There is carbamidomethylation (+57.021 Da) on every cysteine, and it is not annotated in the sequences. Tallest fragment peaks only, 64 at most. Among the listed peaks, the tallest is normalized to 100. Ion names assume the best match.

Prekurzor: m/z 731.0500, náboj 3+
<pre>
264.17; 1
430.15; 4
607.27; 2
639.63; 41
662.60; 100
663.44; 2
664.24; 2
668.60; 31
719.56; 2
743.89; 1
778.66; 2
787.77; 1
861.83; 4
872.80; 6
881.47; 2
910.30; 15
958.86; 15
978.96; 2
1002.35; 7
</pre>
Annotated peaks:
430.15	y4
861.83	y16²⁺
910.30	y17²⁺ +P
607.27	y17³⁺
958.86	y18²⁺ +P
1002.35	y19²⁺ +S
668.60	y19³⁺
Matches:
* GMSPPPLDAPLSIIEKDPN(deam)AK (0.80)

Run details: Organism of origin: Arabidopsis thaliana. Sample conditions: material: recombinant phototropin2 protein. Cleavage enzyme: trypsin. For these measurements the instrument was LTQ Orbitrap and fragmentation was done by CID. Fragment m/z values are accurate only to about 0.5.